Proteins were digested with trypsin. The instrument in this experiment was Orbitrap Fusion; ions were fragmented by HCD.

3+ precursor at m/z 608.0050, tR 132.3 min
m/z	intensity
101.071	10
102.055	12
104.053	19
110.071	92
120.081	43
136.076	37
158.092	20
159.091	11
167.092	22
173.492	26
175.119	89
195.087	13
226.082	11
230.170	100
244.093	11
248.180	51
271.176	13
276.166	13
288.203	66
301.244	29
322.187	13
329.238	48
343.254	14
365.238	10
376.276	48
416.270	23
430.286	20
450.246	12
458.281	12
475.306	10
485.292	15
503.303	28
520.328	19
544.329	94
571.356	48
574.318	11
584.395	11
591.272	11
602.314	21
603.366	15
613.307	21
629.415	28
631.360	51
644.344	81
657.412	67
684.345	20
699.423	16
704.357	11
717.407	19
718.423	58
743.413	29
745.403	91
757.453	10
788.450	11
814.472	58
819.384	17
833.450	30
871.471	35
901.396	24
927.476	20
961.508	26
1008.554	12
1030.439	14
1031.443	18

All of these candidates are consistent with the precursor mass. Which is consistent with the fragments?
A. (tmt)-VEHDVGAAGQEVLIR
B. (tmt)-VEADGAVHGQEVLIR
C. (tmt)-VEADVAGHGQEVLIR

(tmt)-VEADVAGHGQEVLIR, labeled C.

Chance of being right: 99%
Fragment assignments: 101.071 -> immonium Q; 102.055 -> immonium E; 110.071 -> immonium H; 158.092 -> y1-NH3; 175.119 -> y1; 230.170 -> tag ion; 271.176 -> y2-NH3; 288.203 -> y2; 301.244 -> a1; 329.238 -> b1; 430.286 -> a2; 458.281 -> b2; 644.344 -> b4; 743.413 -> b5; 757.453 -> y6; 814.472 -> y7; 871.471 -> b7; 1008.554 -> y9
Apparently also in the isolation window: (tmt)-VTNLMEGC(cam)AYQFR [z=3] - 322.187 -> y2; 450.246 -> y3; 544.329 -> b3; 613.307 -> y4; 657.412 -> b4; 684.345 -> y5; 788.450 -> b5; 901.396 -> y7; 1030.439 -> y8